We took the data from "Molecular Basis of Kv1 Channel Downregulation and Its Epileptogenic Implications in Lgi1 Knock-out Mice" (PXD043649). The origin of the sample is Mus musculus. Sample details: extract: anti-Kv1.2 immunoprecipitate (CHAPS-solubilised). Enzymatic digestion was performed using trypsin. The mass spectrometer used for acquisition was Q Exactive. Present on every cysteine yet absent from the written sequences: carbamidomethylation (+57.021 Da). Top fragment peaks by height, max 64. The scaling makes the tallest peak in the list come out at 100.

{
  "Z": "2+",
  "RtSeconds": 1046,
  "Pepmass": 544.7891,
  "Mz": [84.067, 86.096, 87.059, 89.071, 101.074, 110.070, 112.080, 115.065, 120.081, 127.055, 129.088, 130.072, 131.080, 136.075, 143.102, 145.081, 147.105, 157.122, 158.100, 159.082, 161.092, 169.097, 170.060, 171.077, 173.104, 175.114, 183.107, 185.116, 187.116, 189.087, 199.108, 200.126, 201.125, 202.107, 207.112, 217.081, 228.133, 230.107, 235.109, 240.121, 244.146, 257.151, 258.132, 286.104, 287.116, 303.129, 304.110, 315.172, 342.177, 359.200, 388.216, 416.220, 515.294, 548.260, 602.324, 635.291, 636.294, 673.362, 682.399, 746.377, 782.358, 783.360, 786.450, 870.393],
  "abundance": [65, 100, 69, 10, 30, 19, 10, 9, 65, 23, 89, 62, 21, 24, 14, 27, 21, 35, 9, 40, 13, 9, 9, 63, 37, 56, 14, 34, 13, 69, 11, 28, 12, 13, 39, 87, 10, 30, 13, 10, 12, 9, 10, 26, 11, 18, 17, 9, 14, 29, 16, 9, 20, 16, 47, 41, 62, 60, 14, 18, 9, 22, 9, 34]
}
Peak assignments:
86.096,immonium L/I
161.092,a2
171.077,b2-H2O
189.087,b2
286.104,b3-NH3
303.129,b3
342.177,y3-NH3
359.200,y3
388.216,a4
416.220,b4
515.294,y5
602.324,y6
673.362,y7
786.450,y8
Candidate: TSNLASGVP(ox)AR [likely]
Measured neutral mass: 1087.564 Da